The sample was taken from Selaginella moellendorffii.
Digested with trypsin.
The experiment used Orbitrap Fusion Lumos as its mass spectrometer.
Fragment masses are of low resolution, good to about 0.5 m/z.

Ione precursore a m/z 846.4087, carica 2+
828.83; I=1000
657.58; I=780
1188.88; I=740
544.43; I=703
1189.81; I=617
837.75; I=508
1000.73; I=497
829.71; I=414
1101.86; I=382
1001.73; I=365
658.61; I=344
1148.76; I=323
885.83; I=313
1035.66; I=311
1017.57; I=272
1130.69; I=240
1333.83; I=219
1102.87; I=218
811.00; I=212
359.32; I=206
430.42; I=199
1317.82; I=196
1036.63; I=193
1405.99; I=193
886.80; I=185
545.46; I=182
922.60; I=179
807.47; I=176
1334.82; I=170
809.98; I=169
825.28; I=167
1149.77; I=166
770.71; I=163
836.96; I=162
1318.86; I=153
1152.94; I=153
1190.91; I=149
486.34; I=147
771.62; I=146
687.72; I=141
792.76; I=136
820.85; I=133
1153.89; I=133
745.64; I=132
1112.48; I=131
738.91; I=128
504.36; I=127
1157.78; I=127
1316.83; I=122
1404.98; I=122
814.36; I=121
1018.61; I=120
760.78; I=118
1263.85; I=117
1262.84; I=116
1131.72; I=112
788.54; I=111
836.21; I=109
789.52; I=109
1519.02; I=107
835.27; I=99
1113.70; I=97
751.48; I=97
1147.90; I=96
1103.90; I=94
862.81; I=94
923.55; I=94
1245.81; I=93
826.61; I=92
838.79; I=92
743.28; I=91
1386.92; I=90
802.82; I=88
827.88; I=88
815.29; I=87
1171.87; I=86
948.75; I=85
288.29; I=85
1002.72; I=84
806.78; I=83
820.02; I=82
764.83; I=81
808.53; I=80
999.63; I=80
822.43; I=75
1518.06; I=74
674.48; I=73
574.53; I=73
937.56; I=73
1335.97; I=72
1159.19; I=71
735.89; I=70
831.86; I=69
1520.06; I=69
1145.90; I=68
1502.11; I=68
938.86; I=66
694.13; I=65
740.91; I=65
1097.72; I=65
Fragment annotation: y6 at 657.58, y11 at 1188.88, y5 at 544.43, y11 13C at 1189.81, prec-H2O^2 at 837.75, y9 at 1000.73, y10 at 1101.86, y9 13C at 1001.73, y6 13C at 658.61, b11 at 1148.76, y8 at 885.83, b10 at 1035.66, b10-H2O at 1017.57, b11-H2O at 1130.69, b13 at 1333.83, y10 13C at 1102.87, y3 at 359.32, y4 at 430.42, y12 at 1317.82, b10 13C at 1036.63, y8 13C at 886.80, y5 13C at 545.46, b9 at 922.60, b8 at 807.47, b13 13C at 1334.82, b11 13C at 1149.77, y7 at 770.71, y12 13C at 1318.86, b5-H2O at 486.34, b5 at 504.36, b13-NH3 at 1316.83, y13 at 1404.98, b10-H2O 13C at 1018.61, y14^2 at 760.78, b12 13C at 1263.85, b12 at 1262.84, b11-H2O 13C at 1131.72, b9 13C at 923.55, y13-H2O or b14-H2O at 1386.92, b3 or y2 at 288.29, b8 13C at 808.53, b15 at 1518.06, b7-H2O at 674.48, y13-H2O^2 at 694.13
Call: ATDSESTDDILNAALR (99%)
Modified residues: none
Elemental formula: C68H114N20O30
Theoretical neutral mass: 1690.8010 Da
Mass error: +1.1 ppm
Explained intensity: 60%
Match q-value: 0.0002